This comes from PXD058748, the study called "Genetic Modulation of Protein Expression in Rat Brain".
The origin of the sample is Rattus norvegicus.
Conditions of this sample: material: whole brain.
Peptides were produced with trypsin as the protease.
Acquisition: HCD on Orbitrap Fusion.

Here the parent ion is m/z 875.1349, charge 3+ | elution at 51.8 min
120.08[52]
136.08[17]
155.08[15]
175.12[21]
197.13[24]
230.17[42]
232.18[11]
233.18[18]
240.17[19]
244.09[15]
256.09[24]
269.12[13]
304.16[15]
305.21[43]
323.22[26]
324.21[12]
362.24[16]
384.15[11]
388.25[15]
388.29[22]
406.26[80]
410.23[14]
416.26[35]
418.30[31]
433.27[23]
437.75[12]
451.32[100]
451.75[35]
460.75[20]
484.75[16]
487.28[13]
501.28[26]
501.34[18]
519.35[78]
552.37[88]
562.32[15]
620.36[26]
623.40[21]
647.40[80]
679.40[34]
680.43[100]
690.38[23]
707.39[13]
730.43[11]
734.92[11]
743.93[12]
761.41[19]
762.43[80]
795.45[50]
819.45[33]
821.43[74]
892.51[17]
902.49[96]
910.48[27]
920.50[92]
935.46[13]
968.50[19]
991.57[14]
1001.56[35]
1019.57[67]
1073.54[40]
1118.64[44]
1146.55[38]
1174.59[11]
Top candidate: [TMTpro]-TIQDGTVVLM[Oxidation]ATYDDGATK[TMTpro] (prob. 99%)
Modifications: a TMTpro tag on the N-terminus, oxidation on M10 and a TMTpro tag on K19 | Elemental formula: C101[13C]14H189N23[15N]4O39S | Mass error: +4.6 ppm | Matched intensity: 58% | Cleavages seen: 16 of 18 | From protein: Protein FAM3C (Fam3c, Q810F4) | Protein positions: 138-156 | Organism: Rattus norvegicus | Precursor neutral mass: 2622.383 Da | Residues whose order the peaks leave open: L9-A11
Peak labels: imm(Y) = 136.08 | int QD = 244.09 | tag ion = 305.21 | b1+ = 406.26 | y1+ = 451.32 | b2-H2O+ = 501.34 | b2+ = 519.35 | y2+ = 552.37 | y3+ = 623.40 | b3+ = 647.40 | y4+ = 680.43 | b4+ = 762.43 | y5+ = 795.45 | b5+ = 819.45 | a6+ = 892.51 | b6-H2O+ = 902.49 | y6+ = 910.48 | b6+ = 920.50 | a7+ = 991.57 | b7-H2O+ = 1001.56 | b7+ = 1019.57 | y7+ = 1073.54 | b8+ = 1118.64 | y8+ = 1174.59